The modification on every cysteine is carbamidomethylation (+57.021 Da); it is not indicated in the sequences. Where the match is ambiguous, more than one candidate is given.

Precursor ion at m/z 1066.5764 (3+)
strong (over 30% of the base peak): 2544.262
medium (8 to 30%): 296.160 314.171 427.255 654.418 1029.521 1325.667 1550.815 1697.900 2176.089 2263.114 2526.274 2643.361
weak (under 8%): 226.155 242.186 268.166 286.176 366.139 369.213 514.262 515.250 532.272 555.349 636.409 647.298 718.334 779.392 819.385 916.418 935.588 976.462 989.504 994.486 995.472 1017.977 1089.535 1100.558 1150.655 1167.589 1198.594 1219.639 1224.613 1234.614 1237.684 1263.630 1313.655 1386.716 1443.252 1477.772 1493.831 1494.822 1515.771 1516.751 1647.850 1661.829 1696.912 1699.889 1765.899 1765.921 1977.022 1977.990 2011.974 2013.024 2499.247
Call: [Acetyl]-ATVLKVPIASPTPDSQPKPQAPLTADQQEK (near certain, 99%)
PTMs: acetylation on the N-terminus; Chemical formula: C141H233N37O47; Monoisotopic mass: 3196.6980 Da; Error: +2.9 ppm; Matched intensity: 52%; Bond coverage: 17 of 29; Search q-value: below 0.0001; Protein: CRAL-TRIO domain-containing protein (SMACR_03125, A0A8S8ZZQ3); Location: 2-31; Species: Sordaria macrospora
Peaks accounted for: 532.272 [y4], 647.298 [y5], 718.334 [y6], 819.385 [y7], 1029.521 [y9], 1100.558 [y10], 1325.667 [y12], 1550.815 [y14], 1765.899 [y16], 1977.990 [y18], 989.504 [y18^2], 2176.089 [y20], 2263.114 [y21], 1167.589 [y22^2], 2643.361 [y25], 314.171 [b3], 427.255 [b4], 555.349 [b5], 654.418 [b6], 935.588 [b9], 514.262 [y4-18], 515.250 [y4-17], 2526.274 [y24-18], 296.160 [b3-18], 636.409 [b6-18], 286.176 [a3], 226.155 [PK internal], 242.186 [LK internal], 369.213 [PIAS internal]

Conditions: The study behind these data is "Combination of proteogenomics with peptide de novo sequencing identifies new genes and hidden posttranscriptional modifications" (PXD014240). The sample was sourced from Sordaria macrospora. Experimental condition: strain: R19027 (wild type); genotype: wild type; genome: PRJNA391581; material: mycelium; time: 7 days; medium: BMM liquid medium; method: trypsin digestion, pH 8. Enzyme used for proteolysis: trypsin.